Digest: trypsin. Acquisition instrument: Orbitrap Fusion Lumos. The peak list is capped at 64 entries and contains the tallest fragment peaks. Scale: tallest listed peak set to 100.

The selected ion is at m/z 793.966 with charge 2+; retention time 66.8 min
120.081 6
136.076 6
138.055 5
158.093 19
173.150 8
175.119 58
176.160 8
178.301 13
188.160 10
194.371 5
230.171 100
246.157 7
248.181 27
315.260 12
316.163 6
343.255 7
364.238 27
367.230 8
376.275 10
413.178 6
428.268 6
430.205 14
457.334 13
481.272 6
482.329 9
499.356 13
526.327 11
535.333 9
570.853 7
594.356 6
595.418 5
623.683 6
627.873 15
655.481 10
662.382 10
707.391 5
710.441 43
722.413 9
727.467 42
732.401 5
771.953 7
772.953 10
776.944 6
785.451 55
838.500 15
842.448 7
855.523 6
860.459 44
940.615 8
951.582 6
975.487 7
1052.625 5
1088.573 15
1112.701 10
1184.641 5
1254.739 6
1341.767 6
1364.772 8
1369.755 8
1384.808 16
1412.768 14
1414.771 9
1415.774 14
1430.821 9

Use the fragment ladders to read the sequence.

Given a precursor m/z of 793.966 and a charge of 2+, the neutral mass equals 1585.917 Da.

y series, C-terminal end first, starting from the mass of water plus a proton (19.018):
y1 175.119: +156.101 = R
y2 246.157: +71.038 = A
y(n) 732.401: +486.244 = a stretch of undetermined residues
y(n) 860.459: +128.058 = Q
y(n) 975.487: +115.028 = D
y(n) 1088.573: +113.086 = L/I
Last y ion to whole peptide (MH+): 498.35 = a gap that may be L/I + R, after taking off the terminal +229.16 (this step gives no order)

b ions: N-terminus first, starting mass one proton (1.007):
b1 343.255: +342.248 = L/I with the terminal +229.16
b2 499.356: +156.101 = R
b4 727.467: +228.111 = a gap that may be D + L/I, or E + V, or M + P (this step gives no order)
b5 855.523: +128.056 = Q
b(n) 1254.739: +399.216 = a stretch of undetermined residues
b(n) 1341.767: +87.028 = S
End of the b ladder to MH+ - H2O: 227.15 = a gap that may be A + R (this step gives no order)

The steps fix [TMT6plex]-LRLDQ<gap 399.216>SAR, where a mass stands for residues that they leave open. Leu and Ile weigh the same, so both are written L.

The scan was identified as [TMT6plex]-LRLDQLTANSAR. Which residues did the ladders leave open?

LTAN weighs 399.212, for the gap of 399.216.
Its calculated mass is 1585.910 Da, and the precursor gives 1585.917.

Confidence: 0.99
Annotation:
y1-NH3	158.093
y1	175.119
tag ion	230.171
y2	246.157
a1	315.260
y3-NH3	316.163
b1	343.255
y4-NH3	430.205
b2-NH3	482.329
b2	499.356
b7-H2O++	526.327
b7++	535.333
b8++	570.853
b3-NH3	595.418
b9++	627.873
b10-H2O++	662.382
b4-NH3	710.441
b4	727.467
y7	732.401
p-NH3++	785.451
b5-NH3	838.500
y8-H2O	842.448
b5	855.523
y8	860.459
b6-NH3	951.582
y9	975.487
b7-NH3	1052.625
y10	1088.573
b9	1254.739
b10	1341.767